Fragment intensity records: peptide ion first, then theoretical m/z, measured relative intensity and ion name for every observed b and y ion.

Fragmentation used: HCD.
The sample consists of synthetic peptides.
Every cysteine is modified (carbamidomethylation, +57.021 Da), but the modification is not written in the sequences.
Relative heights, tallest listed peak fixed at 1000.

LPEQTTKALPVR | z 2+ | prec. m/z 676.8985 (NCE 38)
(175.119,1000) (y1)
(211.144,380) (b2)
(274.187,50) (y2)
(340.187,160) (b3)
(371.240,710) (y3)
(468.245,90) (b4)
(484.324,360) (y4)
(507.309,200) (y9++)
(555.361,940) (y5)
(569.293,50) (b5)
(571.830,190) (y10++)
(620.356,650) (y11++)
(683.456,550) (y6)
(784.504,840) (y7)
(798.436,60) (b7)
(885.552,880) (y8)
(1013.610,520) (y9)
(1142.653,560) (y10)
(1239.706,80) (y11)

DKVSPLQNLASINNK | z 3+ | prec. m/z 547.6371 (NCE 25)
(244.129,60) (b2)
(261.156,30) (y2)
(264.145,50) (b5++)
(288.161,20) (y5++)
(320.687,40) (b6++)
(323.680,30) (y6++)
(343.198,60) (b3)
(375.199,100) (y3)
(380.222,20) (y7++)
(384.716,110) (b7++)
(430.230,190) (b4)
(437.243,20) (y8++)
(441.738,250) (b8++)
(488.283,110) (y4)
(498.280,250) (b9++)
(501.272,40) (y9++)
(527.282,100) (b5)
(533.798,50) (b10++)
(575.315,580) (y5)
(577.314,20) (b11++)
(606.341,140) (y11++)
(640.366,210) (b6)
(646.352,1000) (y6)
(649.857,30) (y12++)
(759.436,110) (y7)
(768.425,120) (b7)
(873.479,200) (y8)
(882.468,260) (b8)
(995.552,40) (b9)
(1001.537,20) (y9)

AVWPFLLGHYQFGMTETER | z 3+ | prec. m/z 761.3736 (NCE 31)
(171.113,110) (b2)
(175.119,110) (y1)
(304.162,20) (y2)
(357.192,100) (b3)
(405.209,100) (y3)
(454.245,30) (b4)
(534.252,70) (y4)
(635.299,130) (y5)
(699.809,160) (y11++)
(728.320,130) (y12++)
(766.340,70) (y6)
(784.862,150) (y13++)
(823.361,310) (y7)
(841.404,350) (y14++)
(914.938,270) (y15++)
(963.464,1000) (y16++)
(970.430,360) (y8)
(1056.504,130) (y17++)
(1098.488,280) (y9)
(1261.552,390) (y10)
(1398.611,120) (y11)
(1455.632,270) (y12)
(1568.716,80) (y13)
(1681.800,30) (y14)

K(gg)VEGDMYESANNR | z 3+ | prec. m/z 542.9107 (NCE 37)
(175.119,120) (y1)
(289.162,60) (y2)
(342.214,80) (b2)
(403.205,220) (y3)
(471.256,70) (b3)
(474.242,270) (y4)
(528.278,10) (b4)
(561.274,1000) (y5)
(643.305,240) (b5)
(690.317,590) (y6)
(774.345,340) (b6)
(853.380,130) (y7)
(937.408,60) (b7)

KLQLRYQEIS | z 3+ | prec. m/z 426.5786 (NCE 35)
(106.050,1000) (y1)
(219.134,82) (y2)
(242.186,129) (b2)
(320.219,82) (b5++)
(370.245,71) (b3)
(401.750,94) (b6++)
(465.780,400) (b7++)
(483.329,24) (b4)
(530.301,800) (b8++)
(586.843,47) (b9++)
(639.430,47) (b5)
(802.493,71) (b6)
(930.552,59) (b7)
(1059.595,118) (b8)

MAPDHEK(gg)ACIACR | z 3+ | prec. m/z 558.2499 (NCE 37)
(175.119,340) (y1)
(203.085,300) (b2)
(335.150,210) (y2)
(406.187,930) (y3)
(519.271,630) (y4)
(629.793,1000) (y9++)
(669.800,90) (b11++)
(679.301,960) (y5)
(687.306,330) (y10++)
(735.832,910) (y11++)
(750.339,990) (y6)
(771.351,280) (y12++)
(992.476,750) (y7)
(1121.519,640) (y8)
(1258.578,110) (y9)

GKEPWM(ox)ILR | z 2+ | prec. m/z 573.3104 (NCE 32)
(175.119,120) (y1)
(186.124,620) (b2)
(288.203,80) (y2)
(315.166,550) (b3)
(367.705,40) (y5++)
(401.287,80) (y3)
(416.231,310) (y6++)
(544.800,30) (y8++)
(548.323,80) (y4)
(734.402,110) (y5)
(831.455,1000) (y6)
(960.497,270) (y7)

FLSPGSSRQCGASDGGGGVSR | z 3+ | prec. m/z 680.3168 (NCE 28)
(261.160,330) (b2)
(348.192,160) (b3)
(475.262,20) (y5)
(532.284,20) (y6)
(589.305,140) (y7)
(668.309,20) (b13++)
(682.310,20) (y14++)
(704.332,60) (y8)
(725.823,40) (b14++)
(769.342,70) (y16++)
(791.364,70) (y9)
(797.853,160) (y17++)
(846.379,970) (y18++)
(889.895,1000) (y19++)
(919.423,20) (y11)
(946.437,50) (y20++)